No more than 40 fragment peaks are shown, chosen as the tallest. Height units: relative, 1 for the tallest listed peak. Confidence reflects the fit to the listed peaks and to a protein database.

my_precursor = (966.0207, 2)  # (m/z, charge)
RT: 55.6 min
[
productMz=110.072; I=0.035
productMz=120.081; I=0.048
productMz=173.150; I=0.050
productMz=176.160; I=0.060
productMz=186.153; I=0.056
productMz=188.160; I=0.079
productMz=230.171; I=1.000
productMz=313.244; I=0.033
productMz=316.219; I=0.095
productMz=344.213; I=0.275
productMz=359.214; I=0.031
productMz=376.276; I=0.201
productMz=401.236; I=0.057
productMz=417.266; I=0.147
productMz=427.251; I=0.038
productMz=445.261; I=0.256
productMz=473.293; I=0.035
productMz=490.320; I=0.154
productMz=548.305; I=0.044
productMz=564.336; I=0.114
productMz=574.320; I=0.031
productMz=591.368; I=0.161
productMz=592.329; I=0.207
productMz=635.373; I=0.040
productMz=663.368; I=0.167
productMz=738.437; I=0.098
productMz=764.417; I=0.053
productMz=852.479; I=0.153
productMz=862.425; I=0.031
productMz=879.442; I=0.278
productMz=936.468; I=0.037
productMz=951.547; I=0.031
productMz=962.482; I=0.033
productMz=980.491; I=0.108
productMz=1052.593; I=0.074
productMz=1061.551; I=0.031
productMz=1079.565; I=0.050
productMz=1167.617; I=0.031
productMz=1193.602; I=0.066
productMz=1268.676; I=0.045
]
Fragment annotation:
y1	376.28
y2	490.32
y3	591.37
y4	738.44
y5	852.48
y6	951.55
y7	1052.59
y8	1167.62
y9	1268.68
b1	344.21
b2	445.26
b3	592.33
b4	663.37
b5	764.42
b6	879.44
b7	980.49
b8	1079.57
b9	1193.60
y2-NH3	473.29
b2-H2O	427.25
b3-H2O	574.32
b7-H2O	962.48
b8-H2O	1061.55
a1	316.22
a2	417.27
a3	564.34
a4	635.37
imm(F)	120.08
cleaved tag	230.17
Putative peptide: (+229.16)-NTFATDTVNFTNK(+229.16)
Conf.: firm, 99%
PTMs: a TMT 6/10/11-plex tag on the N-terminus and a TMT 6/10/11-plex tag on K13
Molecular formula: C80[13C]8H137N19[15N]2O27
Theoretical neutral mass: 1930.0202 Da
Precursor error: +3.4 ppm
Share of listed intensity explained: 89%
Backbone bonds with an ion: 12 of 12
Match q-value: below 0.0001
Residues the ladder does not order: none

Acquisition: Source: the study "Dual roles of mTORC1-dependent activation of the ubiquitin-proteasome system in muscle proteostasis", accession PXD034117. The biological source of the sample is Mus musculus. Sample conditions: material: skeletal muscle. Enzyme: trypsin. Instrument used: Q Exactive HF.